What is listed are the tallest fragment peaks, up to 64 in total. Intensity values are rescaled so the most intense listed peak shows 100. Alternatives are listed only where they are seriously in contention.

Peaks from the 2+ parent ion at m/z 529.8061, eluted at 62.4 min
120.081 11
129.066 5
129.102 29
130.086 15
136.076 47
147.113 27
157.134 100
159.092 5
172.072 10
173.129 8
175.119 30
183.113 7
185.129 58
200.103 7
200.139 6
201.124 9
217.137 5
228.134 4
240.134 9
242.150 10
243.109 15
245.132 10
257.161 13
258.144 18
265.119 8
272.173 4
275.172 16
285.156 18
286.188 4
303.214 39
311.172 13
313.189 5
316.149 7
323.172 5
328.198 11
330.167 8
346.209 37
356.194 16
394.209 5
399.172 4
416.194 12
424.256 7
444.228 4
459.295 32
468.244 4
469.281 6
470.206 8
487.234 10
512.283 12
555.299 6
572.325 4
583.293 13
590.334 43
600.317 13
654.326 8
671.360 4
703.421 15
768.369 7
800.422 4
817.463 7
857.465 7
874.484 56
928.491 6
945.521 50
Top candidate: IAGNIMLAQK - 0.99
Calculated monoisotopic mass: 1057.5954 Da; Bonds covered: 9 of 9; Source protein: Peroxisomal multifunctional enzyme type 2 (101745499, A0A8R2AN00); Species: Bombyx mori; Stretches of unproven order: none
Ions assigned:
| m/z | ion |
|---|---|
| 157.134 | a2 |
| 185.129 | b2 |
| 874.484 | y8 |
| 945.521 | y9 |
| 590.334 | y5 |
| 346.209 | y3 |
| 459.295 | y4 |
| 129.102 | y1-H2O |
| 147.113 | y1 |
| 285.156 | int. GNI |
| 258.144 | y2-NH3 |
| 356.194 | b4 |
| 275.172 | y2 |
| 703.421 | y6 |
| 130.086 | y1-NH3 |
| 243.109 | int. AGN |
| 600.317 | b6 |
| 257.161 | y2-H2O |
| 583.293 | b6-NH3 |
| 328.198 | y3-H2O |
| 242.150 | b3 |
| 172.072 | int. GN |
| 245.132 | int. IM |
| 200.103 | int. AQ |
| 817.463 | y7 |
| 857.465 | y8-NH3 |
| 469.281 | b5 |
| 928.491 | y9-NH3 |
| 200.139 | int. NI-CO |
| 129.066 | int. AG |
| 313.189 | int. LAQ |
| 217.137 | int. IM-CO |
| 444.228 | int. MLAQ |
| 228.134 | int. NI |
| 572.325 | a6 |

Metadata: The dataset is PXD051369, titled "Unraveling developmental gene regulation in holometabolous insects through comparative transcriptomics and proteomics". The sample originates from Bombyx mori. The sample: material: whole animal; time: egg, freshly laid (white); stage: egg. enzyme=trypsin. Setup: Orbitrap Exploris 480, HCD.